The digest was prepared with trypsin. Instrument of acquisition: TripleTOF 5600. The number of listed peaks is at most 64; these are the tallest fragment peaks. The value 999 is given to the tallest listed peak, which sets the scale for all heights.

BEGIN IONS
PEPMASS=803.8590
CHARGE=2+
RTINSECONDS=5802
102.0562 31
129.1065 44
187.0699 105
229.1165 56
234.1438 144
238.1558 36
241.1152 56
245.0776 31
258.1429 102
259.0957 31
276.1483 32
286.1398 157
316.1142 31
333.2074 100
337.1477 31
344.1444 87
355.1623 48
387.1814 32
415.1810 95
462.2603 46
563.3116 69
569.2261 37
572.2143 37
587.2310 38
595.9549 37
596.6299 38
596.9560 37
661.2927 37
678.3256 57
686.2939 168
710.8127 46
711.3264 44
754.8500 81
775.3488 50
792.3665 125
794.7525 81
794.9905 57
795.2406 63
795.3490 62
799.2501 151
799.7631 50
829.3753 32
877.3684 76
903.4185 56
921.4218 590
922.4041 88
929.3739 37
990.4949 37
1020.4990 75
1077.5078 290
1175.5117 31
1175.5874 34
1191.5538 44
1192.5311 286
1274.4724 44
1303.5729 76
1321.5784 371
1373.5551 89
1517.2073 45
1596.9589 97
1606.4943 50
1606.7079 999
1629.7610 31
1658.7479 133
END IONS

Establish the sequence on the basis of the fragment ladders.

For precursor m/z 803.8590 and charge 2+: neutral mass 1605.703 Da.

Beginning at water plus a proton (19.018), read the y ions from the C-terminus:
y2 234.1438: +215.1260 = a gap consistent with K + S
y3 333.2074: +99.0636 = V
y4 462.2603: +129.0529 = E
y5 563.3116: +101.0513 = T
y6 678.3256: +115.0140 = D
y7 792.3665: +114.0409 = N
y8 921.4218: +129.0553 = E
y9 1020.4990: +99.0772 = V
y10 1077.5078: +57.0088 = G
y11 1192.5311: +115.0233 = D
y12 1321.5784: +129.0473 = E
MH+ exceeds the last y ion by 285.13, corresponding to a gap consistent with E + R, or V + W

The b ions, taken from the N-terminus, build up from a proton (1.007):
b 187.0699: +186.0626 = a gap consistent with W, or A + D, or E + G
b 286.1398: +99.0699 = V
b 415.1810: +129.0412 = E
b 587.2310: +172.0500 = a gap consistent with D + G
b 686.2939: +99.0629 = V
b 929.3739: +243.0800 = a gap consistent with D + Q, or E + N
b 1373.5551: +444.1812 = a gap (residues unknown)
MH+ minus water minus the last b ion: 215.15 = a gap consistent with K + S

Putting the steps together: [186.0626 Da]VEDGVENDTEV[215.1260 Da]. This is not a full sequence.

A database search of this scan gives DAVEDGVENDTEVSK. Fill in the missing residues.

186.0626 = DA (calculated 186.064)
215.1260 = SK (calculated 215.127)
Whole peptide: calculated 1605.701 Da, measured 1605.703.

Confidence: 0.99
Peak labels: 102.06 imm. E | 187.07 b(2) | 229.12 int VE | 234.14 y(2) | 245.08 int ED | 258.14 a(3) | 286.14 b(3) | 333.21 y(3) | 344.14 int VED | 415.18 b(4) | 462.26 y(4) | 563.31 y(5) | 569.23 b(6)-H2O | 587.23 b(6) | 661.29 y(12)++ | 678.33 y(6) | 686.29 b(7) | 710.81 y(13)++ | 775.35 y(7)-NH3 | 792.37 y(7) | 795.35 precursor-NH3++ | 903.42 y(8)-H2O | 921.42 y(8) | 929.37 b(9) | 1020.50 y(9) | 1077.51 y(10) | 1175.51 y(11)-NH3 | 1192.53 y(11) | 1303.57 y(12)-H2O | 1321.58 y(12) | 1373.56 b(13) | 1606.71 precursor